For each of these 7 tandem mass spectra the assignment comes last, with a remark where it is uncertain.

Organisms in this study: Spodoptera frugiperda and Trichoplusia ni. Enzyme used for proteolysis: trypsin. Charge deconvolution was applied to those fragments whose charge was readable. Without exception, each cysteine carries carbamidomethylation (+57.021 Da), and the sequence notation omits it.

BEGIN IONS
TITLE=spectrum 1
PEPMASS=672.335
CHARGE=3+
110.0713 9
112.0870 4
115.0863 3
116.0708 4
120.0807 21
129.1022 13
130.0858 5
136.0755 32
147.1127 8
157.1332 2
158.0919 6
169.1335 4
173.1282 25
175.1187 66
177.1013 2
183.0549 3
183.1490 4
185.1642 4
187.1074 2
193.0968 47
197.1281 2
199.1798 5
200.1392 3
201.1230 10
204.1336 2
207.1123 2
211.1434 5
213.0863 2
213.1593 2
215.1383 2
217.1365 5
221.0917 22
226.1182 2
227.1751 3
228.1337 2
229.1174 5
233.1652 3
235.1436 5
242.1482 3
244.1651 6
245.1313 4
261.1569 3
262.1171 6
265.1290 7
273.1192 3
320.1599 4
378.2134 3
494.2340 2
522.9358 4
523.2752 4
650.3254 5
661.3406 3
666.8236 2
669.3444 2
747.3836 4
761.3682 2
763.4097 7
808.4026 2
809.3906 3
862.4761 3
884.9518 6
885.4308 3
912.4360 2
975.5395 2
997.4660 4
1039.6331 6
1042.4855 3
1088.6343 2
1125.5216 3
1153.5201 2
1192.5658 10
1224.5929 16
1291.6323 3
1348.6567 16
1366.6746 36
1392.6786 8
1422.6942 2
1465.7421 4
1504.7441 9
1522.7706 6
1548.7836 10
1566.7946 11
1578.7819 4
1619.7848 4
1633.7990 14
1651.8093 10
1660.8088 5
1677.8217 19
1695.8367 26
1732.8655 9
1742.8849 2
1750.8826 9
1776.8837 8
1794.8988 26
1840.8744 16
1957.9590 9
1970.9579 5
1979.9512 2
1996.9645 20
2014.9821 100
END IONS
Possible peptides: unidentified
Neutral mass: 2013.983 Da

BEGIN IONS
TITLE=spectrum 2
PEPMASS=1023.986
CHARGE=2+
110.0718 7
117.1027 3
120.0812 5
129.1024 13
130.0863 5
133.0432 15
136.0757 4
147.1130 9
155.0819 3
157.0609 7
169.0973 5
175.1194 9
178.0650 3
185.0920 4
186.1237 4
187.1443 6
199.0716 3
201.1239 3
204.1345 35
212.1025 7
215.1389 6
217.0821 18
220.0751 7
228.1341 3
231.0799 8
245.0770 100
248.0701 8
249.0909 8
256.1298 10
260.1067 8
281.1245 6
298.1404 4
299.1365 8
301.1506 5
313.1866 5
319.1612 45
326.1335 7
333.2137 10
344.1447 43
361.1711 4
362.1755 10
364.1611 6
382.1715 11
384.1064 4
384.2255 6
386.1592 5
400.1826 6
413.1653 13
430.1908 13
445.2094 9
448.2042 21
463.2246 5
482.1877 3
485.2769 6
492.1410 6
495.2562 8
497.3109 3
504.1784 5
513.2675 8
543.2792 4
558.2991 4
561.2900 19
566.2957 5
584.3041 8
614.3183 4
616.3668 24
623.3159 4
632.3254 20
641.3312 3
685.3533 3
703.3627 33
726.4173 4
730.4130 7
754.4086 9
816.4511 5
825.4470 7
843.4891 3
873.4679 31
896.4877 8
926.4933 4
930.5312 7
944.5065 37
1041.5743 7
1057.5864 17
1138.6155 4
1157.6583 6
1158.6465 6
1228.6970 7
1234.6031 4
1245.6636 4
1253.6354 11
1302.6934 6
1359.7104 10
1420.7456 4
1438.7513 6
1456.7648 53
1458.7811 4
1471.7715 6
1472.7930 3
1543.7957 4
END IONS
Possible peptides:
1) DEVCSPGGSTIAGIAALEN[Deamidated]GK [almost certain]
Theoretical neutral mass: 2045.9576 Da | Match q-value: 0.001 | Neutral mass: 2045.957 Da
Peak identities:
mz,ion
147.1130,y1
204.1345,y2
319.1612,y3
448.2042,y4
561.2900,y5
632.3254,y6
703.3627,y7
816.4511,y8
873.4679,y9
944.5065,y10
1057.5864,y11
1158.6465,y12
1245.6636,y13
1302.6934,y14
1359.7104,y15
1456.7648,y16
1543.7957,y17
245.0770,b2
344.1447,b3
504.1784,b4
129.1024,y1-H2O
130.0863,y1-NH3
186.1237,y2-H2O
301.1506,y3-H2O
430.1908,y4-H2O
543.2792,y5-H2O
614.3183,y6-H2O
685.3533,y7-H2O
926.4933,y10-H2O
1438.7513,y16-H2O
326.1335,b3-H2O
217.0821,a2
155.0819,int(PG)
185.0920,int(SP)
187.1443,int(TI-CO)
212.1025,int(PGG)
215.1389,int(TI)
220.0751,int(CS-CO)
248.0701,int(CS)
260.1067,int(VC)
299.1365,int(SPGG)
313.1866,int(AGIA)
400.1826,int(PGGST)
513.2675,int(PGGSTI)
133.0432,Imm-C(cam)

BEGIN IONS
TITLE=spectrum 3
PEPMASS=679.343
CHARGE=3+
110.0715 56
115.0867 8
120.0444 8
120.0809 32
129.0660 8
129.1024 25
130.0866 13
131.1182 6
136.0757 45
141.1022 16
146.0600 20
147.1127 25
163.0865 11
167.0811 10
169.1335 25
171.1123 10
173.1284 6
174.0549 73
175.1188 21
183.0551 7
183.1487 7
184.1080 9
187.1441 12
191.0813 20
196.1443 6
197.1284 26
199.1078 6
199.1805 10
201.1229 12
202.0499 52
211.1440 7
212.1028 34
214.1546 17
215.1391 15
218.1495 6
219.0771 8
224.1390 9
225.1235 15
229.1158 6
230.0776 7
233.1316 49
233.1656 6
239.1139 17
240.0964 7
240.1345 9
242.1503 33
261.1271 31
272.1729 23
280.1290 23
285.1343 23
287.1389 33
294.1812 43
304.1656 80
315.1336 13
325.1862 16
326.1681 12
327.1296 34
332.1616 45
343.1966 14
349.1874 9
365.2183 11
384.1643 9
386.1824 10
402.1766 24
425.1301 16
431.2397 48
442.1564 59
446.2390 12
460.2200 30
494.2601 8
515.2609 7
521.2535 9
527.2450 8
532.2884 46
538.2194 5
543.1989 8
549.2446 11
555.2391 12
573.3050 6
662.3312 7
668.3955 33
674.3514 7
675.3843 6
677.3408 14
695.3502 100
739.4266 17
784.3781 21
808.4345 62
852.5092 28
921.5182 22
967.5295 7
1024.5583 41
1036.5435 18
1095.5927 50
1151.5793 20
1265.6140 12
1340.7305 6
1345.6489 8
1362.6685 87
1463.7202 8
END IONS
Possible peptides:
1) W[Dioxidation]LQLTPNDDLIYTHFK [highly likely]
Theoretical neutral mass: 2035.0051 Da | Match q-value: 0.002 | Neutral mass: 2035.007 Da
Peak identities:
mz,ion
147.1127,y1
294.1812,y2
431.2397,y3
532.2884,y4
695.3502,y5
808.4345,y6
921.5182,y7
1036.5435,y8
1151.5793,y9
1265.6140,y10
1362.6685,y11
1463.7202,y12
332.1616,b2
460.2200,b3
573.3050,b4
674.3514,b5
129.1024,y1-H2O
130.0866,y1-NH3
515.2609,y4-NH3
677.3408,y5-H2O
1345.6489,y11-NH3
191.0813,a1
304.1656,a2
325.1862,int(QLT-H2O)
327.1296,int(PND)
343.1966,int(QLT)
384.1643,int(YTH-H2O)
386.1824,int(THF)
402.1766,int(YTH)
442.1564,int(PNDD)
549.2446,int(YTHF)
555.2391,int(PNDDL)
110.0715,Imm-H
120.0809,Imm-F
136.0757,Imm-Y

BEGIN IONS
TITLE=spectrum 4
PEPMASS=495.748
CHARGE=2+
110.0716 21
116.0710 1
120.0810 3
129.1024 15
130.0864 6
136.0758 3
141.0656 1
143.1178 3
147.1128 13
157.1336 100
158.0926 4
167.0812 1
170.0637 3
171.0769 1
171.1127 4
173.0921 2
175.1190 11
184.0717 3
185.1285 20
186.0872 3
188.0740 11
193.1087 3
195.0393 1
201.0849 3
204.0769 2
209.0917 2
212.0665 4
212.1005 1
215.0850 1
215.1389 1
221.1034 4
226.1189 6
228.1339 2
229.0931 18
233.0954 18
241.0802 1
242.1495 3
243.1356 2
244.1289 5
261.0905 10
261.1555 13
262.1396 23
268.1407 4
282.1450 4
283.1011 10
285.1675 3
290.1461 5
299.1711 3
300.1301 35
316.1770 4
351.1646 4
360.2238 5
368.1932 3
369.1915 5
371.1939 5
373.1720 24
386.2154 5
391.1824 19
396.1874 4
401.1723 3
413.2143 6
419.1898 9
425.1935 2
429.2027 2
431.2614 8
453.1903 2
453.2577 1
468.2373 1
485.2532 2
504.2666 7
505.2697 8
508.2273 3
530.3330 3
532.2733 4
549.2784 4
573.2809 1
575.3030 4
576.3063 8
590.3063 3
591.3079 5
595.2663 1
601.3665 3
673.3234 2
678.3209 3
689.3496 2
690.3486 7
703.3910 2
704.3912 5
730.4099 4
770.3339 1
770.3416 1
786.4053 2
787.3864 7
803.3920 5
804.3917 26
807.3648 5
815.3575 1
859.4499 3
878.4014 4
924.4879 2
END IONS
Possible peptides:
1) MEEAVAVNK [highly likely]
Theoretical neutral mass: 989.4852 Da | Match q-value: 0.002 | Neutral mass: 989.481 Da
Peak identities:
mz,ion
147.1128,y1
261.1555,y2
360.2238,y3
431.2614,y4
530.3330,y5
601.3665,y6
730.4099,y7
859.4499,y8
261.0905,b2
129.1024,y1-H2O
130.0864,y1-NH3
244.1289,y2-NH3
233.0954,a2

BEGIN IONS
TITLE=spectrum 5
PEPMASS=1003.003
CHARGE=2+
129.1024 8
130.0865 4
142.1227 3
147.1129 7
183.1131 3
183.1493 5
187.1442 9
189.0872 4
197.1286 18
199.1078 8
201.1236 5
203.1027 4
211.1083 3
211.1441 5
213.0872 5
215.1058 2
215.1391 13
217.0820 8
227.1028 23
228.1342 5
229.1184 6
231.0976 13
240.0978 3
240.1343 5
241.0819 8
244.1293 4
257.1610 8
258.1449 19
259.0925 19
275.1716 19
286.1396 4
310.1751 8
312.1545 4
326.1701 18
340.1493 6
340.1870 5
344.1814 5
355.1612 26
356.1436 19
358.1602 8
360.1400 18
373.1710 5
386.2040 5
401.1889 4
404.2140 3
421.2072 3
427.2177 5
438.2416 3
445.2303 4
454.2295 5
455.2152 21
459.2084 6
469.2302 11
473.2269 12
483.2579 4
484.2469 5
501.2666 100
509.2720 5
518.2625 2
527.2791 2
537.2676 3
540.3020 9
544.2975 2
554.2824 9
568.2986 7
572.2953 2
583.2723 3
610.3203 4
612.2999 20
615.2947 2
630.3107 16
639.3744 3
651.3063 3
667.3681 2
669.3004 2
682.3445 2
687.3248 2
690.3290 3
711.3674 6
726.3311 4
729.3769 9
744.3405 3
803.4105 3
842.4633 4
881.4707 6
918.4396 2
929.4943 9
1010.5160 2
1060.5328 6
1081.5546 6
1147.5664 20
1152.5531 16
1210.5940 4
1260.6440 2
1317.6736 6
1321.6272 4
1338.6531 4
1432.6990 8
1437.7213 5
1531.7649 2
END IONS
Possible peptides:
1) LTEEVDGISMSLVEPEQK isolated at M+1 [highly likely]
Theoretical neutral mass: 2002.9769 Da | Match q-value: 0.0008 | Neutral mass: 2003.991 Da (M+1 peak)
Peak identities:
mz,ion
147.1129,y1
275.1716,y2
404.2140,y3
501.2666,y4
630.3107,y5
729.3769,y6
842.4633,y7
929.4943,y8
1060.5328,y9
1147.5664,y10
1260.6440,y11
1317.6736,y12
1432.6990,y13
1531.7649,y14
215.1391,b2
344.1814,b3
473.2269,b4
572.2953,b5
687.3248,b6
744.3405,b7
129.1024,y1-H2O
130.0865,y1-NH3
257.1610,y2-H2O
258.1449,y2-NH3
386.2040,y3-H2O
483.2579,y4-H2O
612.2999,y5-H2O
711.3674,y6-H2O
197.1286,b2-H2O
326.1701,b3-H2O
455.2152,b4-H2O
554.2824,b5-H2O
726.3311,b7-H2O
187.1442,a2
445.2303,a4
544.2975,a5
183.1131,int(IS-H2O)
199.1078,int(EP-CO)
201.1236,int(IS)
203.1027,int(TE-CO)
211.1083,int(EV-H2O)
213.0872,int(TE-H2O)
227.1028,int(EP)
229.1184,int(EV)
231.0976,int(TE)
241.0819,int(EE-H2O)
259.0925,int(EE)
286.1396,int(DGI)
340.1493,int(EEV-H2O)
355.1612,int(PEQ)
356.1436,int(EPE)
358.1602,int(EEV)
360.1400,int(TEE)
373.1710,int(DGIS)
459.2084,int(TEEV)

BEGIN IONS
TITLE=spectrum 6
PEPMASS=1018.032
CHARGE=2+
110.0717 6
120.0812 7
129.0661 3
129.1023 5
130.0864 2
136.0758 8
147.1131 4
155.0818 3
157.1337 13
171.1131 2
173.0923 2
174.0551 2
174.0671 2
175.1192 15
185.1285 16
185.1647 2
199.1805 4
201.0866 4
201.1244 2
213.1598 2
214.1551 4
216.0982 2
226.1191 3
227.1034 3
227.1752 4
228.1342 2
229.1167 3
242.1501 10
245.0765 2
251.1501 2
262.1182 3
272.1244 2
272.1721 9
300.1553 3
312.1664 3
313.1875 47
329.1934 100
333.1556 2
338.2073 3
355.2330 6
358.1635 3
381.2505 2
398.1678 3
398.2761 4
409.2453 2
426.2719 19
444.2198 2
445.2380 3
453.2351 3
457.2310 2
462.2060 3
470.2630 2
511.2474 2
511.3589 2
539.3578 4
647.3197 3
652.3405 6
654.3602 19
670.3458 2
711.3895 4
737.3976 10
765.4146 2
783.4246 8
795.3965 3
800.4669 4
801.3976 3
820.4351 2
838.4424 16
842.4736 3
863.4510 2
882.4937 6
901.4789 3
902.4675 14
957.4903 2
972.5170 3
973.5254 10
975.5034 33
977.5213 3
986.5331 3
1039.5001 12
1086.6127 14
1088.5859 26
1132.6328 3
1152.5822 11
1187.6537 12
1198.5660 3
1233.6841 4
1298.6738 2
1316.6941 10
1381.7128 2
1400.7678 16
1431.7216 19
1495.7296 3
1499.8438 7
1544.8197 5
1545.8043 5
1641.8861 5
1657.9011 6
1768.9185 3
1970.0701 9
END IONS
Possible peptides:
1) ALQLLDEVLHTM[Oxidation]PIDGPR isolated at M+1 [highly likely]
Theoretical neutral mass: 2033.0616 Da | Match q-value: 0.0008 | Neutral mass: 2034.049 Da (M+1 peak)
Peak identities:
mz,ion
175.1192,y1
272.1721,y2
329.1934,y3
444.2198,y4
654.3602,y6
801.3976,y7
1039.5001,y9
1152.5822,y10
1495.7296,y13
185.1285,b2
313.1875,b3
426.2719,b4
539.3578,b5
783.4246,b7
882.4937,b8
1132.6328,b10
1233.6841,b11
312.1664,y3-NH3
737.3976,y7-CH4SO
838.4424,y8-CH4SO
975.5034,y9-CH4SO
511.2474,y9-H2O++
1088.5859,y10-CH4SO
1187.6537,y11-CH4SO
1316.6941,y12-CH4SO
1431.7216,y13-CH4SO
1657.9011,y15-CH4SO
409.2453,b4-NH3
765.4146,b7-H2O
1641.8861,b15-CH4SO
157.1337,a2
398.2761,a4
511.3589,a5
155.0818,int(GP)
185.1647,int(VL-CO)
199.1805,int(LL-CO)
201.1244,int(LD-CO)
213.1598,int(VL)
214.1551,int(LQ-CO)
227.1752,int(LL)
229.1167,int(LD)
242.1501,int(LQ)
245.0765,int(DE)
251.1501,int(LH)
355.2330,int(LQL)
358.1635,int(LDE)
457.2310,int(LDEV)
470.2630,int(QLLD)
110.0717,Imm-H

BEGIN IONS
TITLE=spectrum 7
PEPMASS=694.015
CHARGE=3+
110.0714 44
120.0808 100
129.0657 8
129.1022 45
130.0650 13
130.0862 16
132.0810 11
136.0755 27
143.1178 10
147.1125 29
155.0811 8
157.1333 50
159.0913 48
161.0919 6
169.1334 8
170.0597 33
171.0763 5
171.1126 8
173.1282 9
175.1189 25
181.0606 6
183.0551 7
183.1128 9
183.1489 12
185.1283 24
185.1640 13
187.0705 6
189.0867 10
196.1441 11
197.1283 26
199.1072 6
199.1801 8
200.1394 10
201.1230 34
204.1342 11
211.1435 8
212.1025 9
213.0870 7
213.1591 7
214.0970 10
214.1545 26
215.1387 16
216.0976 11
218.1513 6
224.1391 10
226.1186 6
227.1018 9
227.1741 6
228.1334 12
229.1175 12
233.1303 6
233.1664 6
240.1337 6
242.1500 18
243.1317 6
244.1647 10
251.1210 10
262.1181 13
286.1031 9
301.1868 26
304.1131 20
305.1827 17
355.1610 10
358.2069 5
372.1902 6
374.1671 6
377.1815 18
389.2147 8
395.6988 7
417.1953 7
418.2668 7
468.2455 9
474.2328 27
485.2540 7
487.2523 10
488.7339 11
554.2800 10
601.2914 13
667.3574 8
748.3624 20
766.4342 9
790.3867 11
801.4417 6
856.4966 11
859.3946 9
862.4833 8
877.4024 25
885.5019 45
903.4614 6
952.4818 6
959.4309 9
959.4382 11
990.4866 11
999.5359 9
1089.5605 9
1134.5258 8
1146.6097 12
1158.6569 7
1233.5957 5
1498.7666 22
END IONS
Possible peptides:
1) WPGLQHAADLLEFNGEGPK isolated at M+1 [almost certain]
Theoretical neutral mass: 2078.0221 Da | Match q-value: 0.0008 | Neutral mass: 2079.023 Da (M+1 peak)
Peak identities:
mz,ion
147.1125,y1
244.1647,y2
301.1868,y3
487.2523,y5
601.2914,y6
748.3624,y7
877.4024,y8
990.4866,y9
395.6988,b7++
488.7339,b9++
129.1022,y1-H2O
130.0862,y1-NH3
859.3946,y8-H2O
959.4382,b9-NH3
110.0714,Imm-H
120.0808,Imm-F
159.0913,Imm-W